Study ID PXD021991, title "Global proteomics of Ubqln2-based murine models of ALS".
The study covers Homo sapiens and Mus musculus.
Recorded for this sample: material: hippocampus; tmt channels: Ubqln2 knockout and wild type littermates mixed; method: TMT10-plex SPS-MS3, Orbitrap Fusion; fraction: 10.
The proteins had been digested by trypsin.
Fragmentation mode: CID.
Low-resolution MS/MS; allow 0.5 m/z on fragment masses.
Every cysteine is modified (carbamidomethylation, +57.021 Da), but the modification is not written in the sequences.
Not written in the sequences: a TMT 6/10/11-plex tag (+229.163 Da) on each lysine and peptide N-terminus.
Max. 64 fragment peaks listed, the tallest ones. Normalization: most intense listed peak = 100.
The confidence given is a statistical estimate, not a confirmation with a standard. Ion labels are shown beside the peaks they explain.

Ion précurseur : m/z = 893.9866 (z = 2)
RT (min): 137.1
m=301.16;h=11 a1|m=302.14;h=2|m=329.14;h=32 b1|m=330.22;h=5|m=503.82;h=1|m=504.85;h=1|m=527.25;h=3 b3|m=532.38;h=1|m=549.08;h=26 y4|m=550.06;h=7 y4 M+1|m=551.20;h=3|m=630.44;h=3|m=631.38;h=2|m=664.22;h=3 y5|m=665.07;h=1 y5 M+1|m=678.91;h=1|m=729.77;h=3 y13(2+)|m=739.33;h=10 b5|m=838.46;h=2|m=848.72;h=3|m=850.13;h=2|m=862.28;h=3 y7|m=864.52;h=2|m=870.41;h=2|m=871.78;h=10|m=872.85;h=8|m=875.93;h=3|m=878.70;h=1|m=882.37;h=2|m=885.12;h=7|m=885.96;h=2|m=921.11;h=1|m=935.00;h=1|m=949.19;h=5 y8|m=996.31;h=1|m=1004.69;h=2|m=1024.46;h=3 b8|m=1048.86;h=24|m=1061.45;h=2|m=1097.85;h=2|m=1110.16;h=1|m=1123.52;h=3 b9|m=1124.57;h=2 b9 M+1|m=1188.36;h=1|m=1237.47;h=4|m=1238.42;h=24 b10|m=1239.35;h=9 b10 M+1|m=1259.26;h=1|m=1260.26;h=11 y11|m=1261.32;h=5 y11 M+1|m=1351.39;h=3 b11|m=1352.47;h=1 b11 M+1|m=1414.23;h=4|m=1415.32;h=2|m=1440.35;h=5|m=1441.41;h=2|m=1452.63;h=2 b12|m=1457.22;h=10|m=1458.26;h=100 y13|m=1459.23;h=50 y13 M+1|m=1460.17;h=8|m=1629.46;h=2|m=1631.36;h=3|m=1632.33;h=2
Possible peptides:
1) VPTPDVSVVDLTCR - very high, 99%
Precursor error: +5.0 ppm; Intensity explained: 69%; Residues whose order the peaks leave open: P2-T3, P4-D5, C13-R14